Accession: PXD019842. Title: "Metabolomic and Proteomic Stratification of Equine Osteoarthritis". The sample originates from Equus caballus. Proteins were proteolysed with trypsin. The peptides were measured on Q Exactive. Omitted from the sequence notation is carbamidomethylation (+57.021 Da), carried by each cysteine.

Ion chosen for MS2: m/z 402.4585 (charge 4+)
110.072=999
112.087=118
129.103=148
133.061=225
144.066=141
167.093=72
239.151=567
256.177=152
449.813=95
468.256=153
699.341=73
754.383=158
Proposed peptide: VRPDSSGHGNTRPIN
Assignment confidence: 90%
PTMs: none | Formula: C65H107N25O23 | Theoretical neutral mass: 1605.7972 Da | Bonds covered: 4 of 14 | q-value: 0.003 | Termini: one end was not made by the enzyme
Identified fragments:
110.07 → immonium H
112.09 → immonium R-NH3
133.06 → y1
239.15 → b2-NH3
256.18 → b2
468.26 → b4
699.34 → b7